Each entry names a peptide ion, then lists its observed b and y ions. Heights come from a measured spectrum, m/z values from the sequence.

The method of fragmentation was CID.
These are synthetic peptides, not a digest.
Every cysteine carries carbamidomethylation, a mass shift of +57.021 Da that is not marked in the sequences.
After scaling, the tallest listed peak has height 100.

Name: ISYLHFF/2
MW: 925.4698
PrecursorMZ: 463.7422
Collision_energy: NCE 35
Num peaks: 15
166.0863 3 y(1)
201.1234 24 b(2)
307.6685 1 b(5) 2+
313.1547 7 y(2)
363.6841 10 y(5) 2+
364.1867 10 b(3)
381.2027 3 b(6) 2+
407.2001 3 y(6) 2+
450.2136 11 y(3)
477.2708 2 b(4)
563.2977 31 y(4)
614.3297 9 b(5)
726.3610 100 y(5)
761.3981 8 b(6)
813.3930 62 y(6)

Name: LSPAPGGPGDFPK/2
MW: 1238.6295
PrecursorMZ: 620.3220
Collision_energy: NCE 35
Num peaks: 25
201.1234 1 b(2)
244.1656 1 y(2)
298.1761 1 b(3)
369.2133 6 b(4)
391.2340 2 y(3)
436.2191 11 y(9) 2+
466.2660 1 b(5)
471.7376 1 y(10) 2+
506.2609 1 y(4)
520.2640 100 y(11) 2+
523.2875 1 b(6)
563.7800 4 y(12) 2+
580.3090 1 b(7)
660.3351 1 y(6)
677.3617 1 b(8)
717.3566 1 y(7)
734.3832 1 b(9)
774.3781 1 y(8)
849.4101 1 b(10)
871.4308 25 y(9)
942.4680 1 y(10)
996.4785 1 b(11)
1039.5208 3 y(11)
1093.5312 1 b(12)
1126.5527 1 y(12)

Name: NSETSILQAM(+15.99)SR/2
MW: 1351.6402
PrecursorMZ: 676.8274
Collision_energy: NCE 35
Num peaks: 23
202.0822 2 b(2)
262.1510 6 y(2)
331.1248 7 b(3)
361.1867 5 y(6) 2+
409.1864 14 y(3)
432.1725 9 b(4)
461.2448 2 y(8) 2+
480.2235 40 y(4)
519.2045 9 b(5)
576.2899 10 y(10) 2+
608.2820 54 y(5)
619.8059 8 y(11) 2+
632.2886 28 b(6)
721.3661 100 y(6)
745.3727 20 b(7)
834.4502 21 y(7)
873.4312 20 b(8)
921.4822 36 y(8)
944.4683 10 b(9)
1022.5299 33 y(9)
1091.5038 10 b(10)
1151.5725 6 y(10)
1178.5358 3 b(11)

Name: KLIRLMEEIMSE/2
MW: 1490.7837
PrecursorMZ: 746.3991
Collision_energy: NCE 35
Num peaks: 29
235.0925 10 y(2)
242.1863 3 b(2)
355.2704 2 b(3)
366.1329 14 y(3)
378.2516 1 b(6) 2+
442.7729 3 b(7) 2+
479.2170 4 y(4)
507.2943 13 b(8) 2+
511.3715 6 b(4)
563.8363 65 b(9) 2+
569.2676 2 y(9) 2+
608.2596 13 y(5)
624.4556 7 b(5)
625.8096 4 y(10) 2+
629.3565 100 b(10) 2+
672.8726 78 b(11) 2+
682.3516 11 y(11) 2+
737.3022 39 y(6)
755.4960 14 b(6)
868.3427 2 y(7)
884.5386 18 b(7)
981.4268 1 y(8)
1013.5812 30 b(8)
1126.6653 63 b(9)
1137.5278 3 y(9)
1250.6119 6 y(10)
1257.7058 26 b(10)
1344.7378 3 b(11)
1363.6960 6 y(11)

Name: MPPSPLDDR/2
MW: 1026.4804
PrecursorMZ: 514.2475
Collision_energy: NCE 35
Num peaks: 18
175.1190 3 y(1)
229.1005 11 b(2)
290.1459 15 y(2)
308.1585 3 y(5) 2+
326.1533 5 b(3)
351.6745 1 y(6) 2+
400.2009 27 y(7) 2+
405.1729 1 y(3)
413.1853 5 b(4)
448.7273 72 y(8) 2+
518.2569 1 y(4)
615.3097 15 y(5)
623.3221 1 b(6)
702.3417 5 y(6)
738.3491 12 b(7)
799.3945 100 y(7)
853.3760 2 b(8)
896.4472 10 y(8)

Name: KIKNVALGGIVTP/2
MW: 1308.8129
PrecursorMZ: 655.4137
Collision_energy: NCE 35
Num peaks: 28
217.1183 6 y(2)
242.1863 1 b(2)
316.1867 1 y(3)
370.2813 2 b(3)
384.2605 2 b(7) 2+
429.2708 1 y(4)
441.2820 2 b(9) 2+
484.3242 4 b(4)
486.2922 1 y(5)
497.8240 5 b(10) 2+
534.8242 5 y(11) 2+
543.3137 2 y(6)
547.3582 15 b(11) 2+
583.3926 20 b(5)
591.3663 1 y(12) 2+
597.8821 100 b(12) 2+
654.4297 1 b(6)
727.4349 2 y(8)
767.5138 19 b(7)
824.5353 3 b(8)
826.5033 1 y(9)
881.5567 3 b(9)
940.5462 1 y(10)
994.6407 12 b(10)
1068.6411 2 y(11)
1093.7092 26 b(11)
1181.7252 1 y(12)
1194.7568 6 b(12)

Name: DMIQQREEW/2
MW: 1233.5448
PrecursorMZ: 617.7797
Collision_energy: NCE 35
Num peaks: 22
205.0972 24 y(1)
247.0747 27 b(2)
310.1454 1 y(4) 2+
334.1397 8 y(2)
360.1588 23 b(3)
374.1747 1 y(5) 2+
386.6922 1 b(6) 2+
438.2039 6 y(6) 2+
451.2134 4 b(7) 2+
463.1823 4 y(3)
488.2173 10 b(4)
515.7347 22 b(8) 2+
560.2662 12 y(8) 2+
616.2759 1 b(5)
619.2834 1 y(4)
747.3420 43 y(5)
772.3770 17 b(6)
875.4006 63 y(6)
901.4196 44 b(7)
988.4847 17 y(7)
1030.4623 100 b(8)
1119.5251 1 y(8)

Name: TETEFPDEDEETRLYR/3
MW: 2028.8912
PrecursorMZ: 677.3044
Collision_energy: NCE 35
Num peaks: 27
226.1368 1 y(3) 2+
231.0975 6 b(2)
304.1874 1 y(4) 2+
332.1452 1 b(3)
338.1823 1 y(2)
419.2325 1 y(6) 2+
461.1878 3 b(4)
483.7538 1 y(7) 2+
541.2673 1 y(8) 2+
605.7886 2 y(9) 2+
608.2562 4 b(5)
663.3021 1 y(10) 2+
705.3090 1 b(6)
708.4152 1 y(5)
711.8284 46 y(11) 2+
785.3626 38 y(12) 2+
790.3234 1 b(13) 2+
820.3359 1 b(7)
837.4577 1 y(6)
849.8839 16 y(13) 2+
900.4078 100 y(14) 2+
928.3970 1 b(15) 2+
949.3785 1 b(8)
964.9291 1 y(15) 2+
1064.4055 1 b(9)
1081.5272 1 y(8)
1322.4907 1 b(11)

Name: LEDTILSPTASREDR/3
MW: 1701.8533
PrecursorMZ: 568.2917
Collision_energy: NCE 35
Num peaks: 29
175.1190 4 y(1)
210.0979 1 y(3) 2+
243.1339 16 b(2)
288.1484 1 y(4) 2+
290.1459 10 y(2)
331.6645 1 y(5) 2+
358.1609 8 b(3)
367.1830 1 y(6) 2+
417.7068 1 y(7) 2+
419.1885 1 y(3)
459.2086 9 b(4)
466.2332 15 y(8) 2+
509.7492 35 y(9) 2+
566.2913 1 y(10) 2+
572.2926 1 b(5)
622.8333 23 y(11) 2+
662.3217 1 y(5)
673.3572 20 y(12) 2+
685.3767 8 b(6)
707.3646 1 b(13) 2+
730.8706 100 y(13) 2+
733.3588 1 y(6)
764.8781 1 b(14) 2+
772.4087 2 b(7)
795.3919 10 y(14) 2+
834.4064 1 y(7)
931.4592 1 y(8)
970.5092 1 b(9)
1018.4912 1 y(9)

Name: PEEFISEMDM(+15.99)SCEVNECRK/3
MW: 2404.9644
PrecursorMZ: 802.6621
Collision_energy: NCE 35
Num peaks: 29
227.1026 2 b(2)
232.1259 1 y(3) 2+
303.2139 2 y(2)
356.1452 15 b(3)
403.2029 22 y(6) 2+
463.2446 3 y(3)
467.7242 2 y(7) 2+
503.2137 20 b(4)
591.2555 7 y(9) 2+
592.2872 8 y(4)
616.2977 13 b(5)
664.7732 7 y(10) 2+
703.3297 6 b(6)
706.3301 8 y(5)
722.2867 4 y(11) 2+
805.3985 1 y(6)
832.3723 3 b(7)
852.3282 17 y(13) 2+
895.8442 100 y(14) 2+
934.4411 3 y(7)
952.3863 49 y(15) 2+
1025.9205 48 y(16) 2+
1094.4717 7 y(8)
1130.4366 1 b(18) 2+
1181.5038 2 y(9)
1312.5072 4 b(11)
1328.5392 2 y(10)
1700.6488 1 b(14)
1943.7344 1 b(16)

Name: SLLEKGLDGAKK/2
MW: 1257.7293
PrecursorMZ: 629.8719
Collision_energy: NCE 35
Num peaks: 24
201.1234 14 b(2)
275.2078 11 y(2)
314.2074 18 b(3)
346.2449 4 y(3)
371.2289 6 b(7) 2+
403.2664 62 y(4)
408.7505 9 y(8) 2+
443.2500 25 b(4)
457.2531 5 b(9) 2+
473.2718 6 y(9) 2+
518.2933 8 y(5)
529.8138 82 y(10) 2+
556.8192 15 b(11) 2+
571.3450 29 b(5)
586.3559 13 y(11) 2+
688.3988 100 y(7)
741.4505 12 b(7)
816.4938 49 y(8)
856.4775 76 b(8)
913.4989 9 b(9)
945.5364 27 y(9)
984.5360 22 b(10)
1058.6205 16 y(10)
1112.6310 44 b(11)

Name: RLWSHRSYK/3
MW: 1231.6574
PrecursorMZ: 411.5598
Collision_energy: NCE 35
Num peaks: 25
147.1128 17 y(1)
155.5917 1 y(2) 2+
199.1077 7 y(3) 2+
228.6395 5 b(3) 2+
270.1924 14 b(2)
272.1555 1 b(4) 2+
277.1583 2 y(4) 2+
310.1761 7 y(2)
340.6850 18 b(5) 2+
345.6877 16 y(5) 2+
389.2037 14 y(6) 2+
397.2082 50 y(3)
418.7355 19 b(6) 2+
456.2718 12 b(3)
462.2516 34 b(7) 2+
482.2434 20 y(7) 2+
538.7855 8 y(8) 2+
543.3038 71 b(4)
543.7832 100 b(8) 2+
553.3093 99 y(4)
680.3627 6 b(5)
690.3682 4 y(5)
777.4002 4 y(6)
923.4958 1 b(7)
963.4796 2 y(7)